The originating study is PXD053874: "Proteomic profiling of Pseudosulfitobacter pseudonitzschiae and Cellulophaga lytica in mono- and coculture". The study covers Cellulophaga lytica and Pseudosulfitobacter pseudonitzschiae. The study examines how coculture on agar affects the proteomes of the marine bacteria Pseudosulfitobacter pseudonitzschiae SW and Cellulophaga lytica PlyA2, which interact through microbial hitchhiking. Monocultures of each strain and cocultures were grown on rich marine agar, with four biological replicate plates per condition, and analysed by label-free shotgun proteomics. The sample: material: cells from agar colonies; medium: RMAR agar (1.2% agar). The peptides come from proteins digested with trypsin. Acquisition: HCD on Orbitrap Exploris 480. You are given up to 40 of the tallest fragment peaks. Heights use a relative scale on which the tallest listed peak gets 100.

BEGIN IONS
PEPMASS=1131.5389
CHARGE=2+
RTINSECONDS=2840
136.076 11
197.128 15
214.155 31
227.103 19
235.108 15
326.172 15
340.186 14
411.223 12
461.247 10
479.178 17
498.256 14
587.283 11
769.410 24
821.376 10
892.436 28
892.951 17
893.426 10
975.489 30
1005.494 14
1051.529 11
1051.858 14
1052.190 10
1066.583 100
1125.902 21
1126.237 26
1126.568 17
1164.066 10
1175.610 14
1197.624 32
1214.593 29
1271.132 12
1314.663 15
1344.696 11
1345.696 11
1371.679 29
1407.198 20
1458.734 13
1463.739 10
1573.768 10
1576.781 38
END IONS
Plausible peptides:
1) YAEDPLDNFMPSIGTLSTYK: confident
Modified residues: none
Calculated mass: 2261.0562 Da
Share of listed intensity explained: 40%
Bond coverage: 10 of 19
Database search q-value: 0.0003
Source protein: Pyruvate carboxylase (Celly_2420, F0RHH1)
Location: 339-358
Taxon: Cellulophaga lytica
Observed mass: 2261.063 Da
Peptide ends: one end was not made by the enzyme
Stretches of unproven order: Y1-A2, E3-D4, P5-L6, P11-I13, G14-L16, T18-K20
Fragment assignments: 136.076 Imm-Y | 235.108 b2 | 326.172 internal DPL | 411.223 y3 | 479.178 b4 | 498.256 y4 | 587.283 internal PLDNF | 769.410 y7 | 1005.494 y18-H2O^2+ | 1066.583 y10 | 1197.624 y11 | 1344.696 y12 | 1345.696 y12 M+1 | 1458.734 y13 | 1573.768 y14